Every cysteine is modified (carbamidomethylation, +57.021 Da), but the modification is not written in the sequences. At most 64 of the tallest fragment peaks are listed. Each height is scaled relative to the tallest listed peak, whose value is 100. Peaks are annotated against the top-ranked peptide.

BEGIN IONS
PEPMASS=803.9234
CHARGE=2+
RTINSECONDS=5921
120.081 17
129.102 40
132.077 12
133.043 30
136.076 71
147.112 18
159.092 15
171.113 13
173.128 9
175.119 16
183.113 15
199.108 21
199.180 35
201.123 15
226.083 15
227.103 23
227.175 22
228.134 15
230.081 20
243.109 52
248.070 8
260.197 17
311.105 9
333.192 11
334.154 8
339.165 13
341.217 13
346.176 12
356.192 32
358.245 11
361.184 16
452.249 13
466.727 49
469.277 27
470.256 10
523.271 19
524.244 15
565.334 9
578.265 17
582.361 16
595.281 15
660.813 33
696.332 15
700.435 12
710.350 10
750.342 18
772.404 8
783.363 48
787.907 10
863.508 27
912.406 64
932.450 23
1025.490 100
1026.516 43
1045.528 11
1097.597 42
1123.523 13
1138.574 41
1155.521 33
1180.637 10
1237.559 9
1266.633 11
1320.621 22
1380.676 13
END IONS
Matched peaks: Y immonium = 136.076, y1+ = 175.119, a2+ = 199.180, b2+ = 227.175, LN internal = 228.134, NQ internal = 243.109, b3+ = 341.217, LNQ internal = 356.192, y3+ = 361.184, b4-NH3+ = 452.249, b4+ = 469.277, y4+ = 524.244, b5-NH3+ = 565.334, b5+ = 582.361, y5+ = 595.281, y6+ = 696.332, y7+ = 783.363, y8+ = 912.406, y9+ = 1025.490, y10+ = 1138.574, y11+ = 1266.633, y12+ = 1380.676
Candidate: LLNQLLESTAYGER (99%)
Mods: none; Elemental formula: C70H115N19O24; Calculated mass: 1605.8362 Da; Matched intensity: 46%; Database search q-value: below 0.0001; Source protein: TOG domain-containing protein (NEMVEDRAFT_v1g168356, A7SAH1); Residues: 37-50

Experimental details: Taxonomy: Nematostella vectensis. The proteins had been digested by trypsin. Peptides were fragmented with HCD and the spectra were recorded on Q Exactive.